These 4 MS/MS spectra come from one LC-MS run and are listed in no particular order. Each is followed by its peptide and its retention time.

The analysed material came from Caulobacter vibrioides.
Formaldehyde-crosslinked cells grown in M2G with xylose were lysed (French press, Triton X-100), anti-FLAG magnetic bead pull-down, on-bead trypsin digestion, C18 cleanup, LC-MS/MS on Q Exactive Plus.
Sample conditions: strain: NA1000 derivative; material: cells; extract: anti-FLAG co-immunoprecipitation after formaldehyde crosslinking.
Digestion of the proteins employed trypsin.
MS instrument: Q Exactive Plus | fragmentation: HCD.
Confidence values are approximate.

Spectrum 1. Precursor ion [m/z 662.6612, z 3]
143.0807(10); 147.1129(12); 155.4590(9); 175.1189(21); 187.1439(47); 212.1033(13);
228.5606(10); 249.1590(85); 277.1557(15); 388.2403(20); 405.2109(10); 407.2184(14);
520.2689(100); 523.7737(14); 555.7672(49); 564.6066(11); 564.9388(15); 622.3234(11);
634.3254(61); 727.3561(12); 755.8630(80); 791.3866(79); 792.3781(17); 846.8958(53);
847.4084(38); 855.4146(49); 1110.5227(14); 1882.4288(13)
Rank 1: YLQAGADVEPEAPAADGRR, 0.99
Fragment ions:
m/z 143.08: int AA
m/z 175.12: y1
m/z 249.16: a2
m/z 277.16: b2
m/z 388.24: y3
m/z 405.21: b3
m/z 407.22: y8^2+
m/z 520.27: y10^2+
m/z 634.33: y12^2+
m/z 727.36: y14^2+
m/z 755.86: y15^2+
m/z 791.39: y16^2+
m/z 846.90: y17-NH3^2+
m/z 855.41: y17^2+
tR = 23.1 min

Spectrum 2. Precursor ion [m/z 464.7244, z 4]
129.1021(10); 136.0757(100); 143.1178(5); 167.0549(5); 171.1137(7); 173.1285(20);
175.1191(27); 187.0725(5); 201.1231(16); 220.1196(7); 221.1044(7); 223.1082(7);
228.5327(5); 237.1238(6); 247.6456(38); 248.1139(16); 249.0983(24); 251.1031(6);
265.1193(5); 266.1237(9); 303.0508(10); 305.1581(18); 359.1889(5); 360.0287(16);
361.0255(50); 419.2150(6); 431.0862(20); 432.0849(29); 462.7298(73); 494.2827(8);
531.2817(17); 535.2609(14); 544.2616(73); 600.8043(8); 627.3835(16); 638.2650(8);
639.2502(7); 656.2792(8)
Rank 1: QHFGGEIYSLDDYRR, 0.99
Fragment ions:
m/z 136.08: Y immonium
m/z 173.13: int SL-CO
m/z 175.12: y1
m/z 187.07: int GE
m/z 201.12: int SL
m/z 223.11: int YS-CO
m/z 247.65: y3^2+
m/z 248.11: b2-H2O
m/z 249.10: b2-NH3
m/z 251.10: int YS
m/z 266.12: b2
m/z 305.16: y4^2+
m/z 419.22: y6^2+
m/z 462.73: y7^2+
m/z 494.28: y3
m/z 535.26: y8-H2O^2+
m/z 544.26: y8^2+
m/z 600.80: y9^2+
m/z 638.27: b6-H2O
m/z 639.25: b6-NH3
m/z 656.28: b6
tR = 31.4 min

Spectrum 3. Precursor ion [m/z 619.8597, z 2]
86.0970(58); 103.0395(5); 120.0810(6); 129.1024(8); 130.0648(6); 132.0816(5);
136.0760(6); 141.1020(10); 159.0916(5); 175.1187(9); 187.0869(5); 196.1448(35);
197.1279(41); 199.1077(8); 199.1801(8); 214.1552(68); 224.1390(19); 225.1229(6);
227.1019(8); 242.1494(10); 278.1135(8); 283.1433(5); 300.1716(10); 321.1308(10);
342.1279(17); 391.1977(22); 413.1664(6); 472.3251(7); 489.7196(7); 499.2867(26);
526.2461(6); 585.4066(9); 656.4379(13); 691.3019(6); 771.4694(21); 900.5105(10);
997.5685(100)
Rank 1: QLPEDAILIAR, 0.99
Fragment ions:
m/z 86.10: L/I immonium
m/z 175.12: y1
m/z 199.11: int PE-CO
m/z 214.16: a2
m/z 224.14: b2-H2O
m/z 225.12: b2-NH3
m/z 227.10: int PE
m/z 242.15: b2
m/z 342.13: int PED
m/z 413.17: int PEDA
m/z 472.33: y4
m/z 499.29: y9^2+
m/z 526.25: int PEDAI
m/z 585.41: y5
m/z 656.44: y6
m/z 771.47: y7
m/z 900.51: y8
m/z 997.57: y9
tR = 46.8 min

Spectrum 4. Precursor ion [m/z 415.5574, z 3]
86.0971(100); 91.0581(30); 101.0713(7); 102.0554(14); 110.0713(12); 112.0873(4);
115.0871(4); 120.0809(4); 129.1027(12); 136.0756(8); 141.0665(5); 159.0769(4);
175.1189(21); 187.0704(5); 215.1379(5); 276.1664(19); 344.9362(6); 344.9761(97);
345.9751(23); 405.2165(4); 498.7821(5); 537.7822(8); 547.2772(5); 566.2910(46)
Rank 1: LGERLEAAETR, 0.99
Fragment ions:
m/z 86.10: L/I immonium
m/z 102.06: E immonium
m/z 112.09: R-NH3 immonium
m/z 159.08: int GE-CO
m/z 175.12: y1
m/z 187.07: int GE
m/z 276.17: y2
m/z 537.78: y9^2+
m/z 547.28: y5
m/z 566.29: y10^2+
tR = 16.0 min